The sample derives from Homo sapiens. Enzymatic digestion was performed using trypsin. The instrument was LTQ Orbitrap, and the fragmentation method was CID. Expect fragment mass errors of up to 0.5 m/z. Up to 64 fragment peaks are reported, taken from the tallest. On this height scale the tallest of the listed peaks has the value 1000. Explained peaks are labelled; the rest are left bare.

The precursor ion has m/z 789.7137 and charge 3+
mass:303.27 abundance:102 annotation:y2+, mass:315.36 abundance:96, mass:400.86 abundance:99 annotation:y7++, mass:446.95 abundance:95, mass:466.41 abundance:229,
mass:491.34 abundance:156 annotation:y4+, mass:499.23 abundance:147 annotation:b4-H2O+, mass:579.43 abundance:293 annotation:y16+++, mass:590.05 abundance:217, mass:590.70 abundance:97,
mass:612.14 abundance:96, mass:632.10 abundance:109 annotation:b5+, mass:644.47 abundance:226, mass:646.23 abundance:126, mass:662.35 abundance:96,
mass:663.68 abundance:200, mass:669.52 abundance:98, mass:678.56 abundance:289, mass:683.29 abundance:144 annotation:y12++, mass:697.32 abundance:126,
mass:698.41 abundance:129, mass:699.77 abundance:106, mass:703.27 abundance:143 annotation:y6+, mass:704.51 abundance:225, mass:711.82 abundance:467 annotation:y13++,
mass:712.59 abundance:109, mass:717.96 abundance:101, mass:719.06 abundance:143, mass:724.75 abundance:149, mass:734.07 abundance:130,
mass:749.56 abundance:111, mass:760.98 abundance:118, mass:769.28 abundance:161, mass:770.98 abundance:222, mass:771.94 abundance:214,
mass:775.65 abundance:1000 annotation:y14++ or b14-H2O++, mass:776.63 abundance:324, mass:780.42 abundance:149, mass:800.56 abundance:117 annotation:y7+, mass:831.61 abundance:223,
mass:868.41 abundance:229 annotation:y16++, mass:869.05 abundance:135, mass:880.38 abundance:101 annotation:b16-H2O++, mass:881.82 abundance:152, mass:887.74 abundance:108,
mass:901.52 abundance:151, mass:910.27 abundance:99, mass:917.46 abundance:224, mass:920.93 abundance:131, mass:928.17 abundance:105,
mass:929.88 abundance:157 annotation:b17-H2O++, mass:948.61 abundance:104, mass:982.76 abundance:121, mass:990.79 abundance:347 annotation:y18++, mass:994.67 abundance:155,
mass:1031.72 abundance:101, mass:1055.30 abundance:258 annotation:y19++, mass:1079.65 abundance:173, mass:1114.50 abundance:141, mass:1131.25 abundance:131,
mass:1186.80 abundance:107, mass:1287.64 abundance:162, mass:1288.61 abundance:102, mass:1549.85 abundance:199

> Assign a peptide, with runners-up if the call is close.
EEEEDGQEGSIHNLPLVTSQR (prob. 99%)

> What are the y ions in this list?
y2, y4, y6, y7, y12, y13, y16, y18 and y19.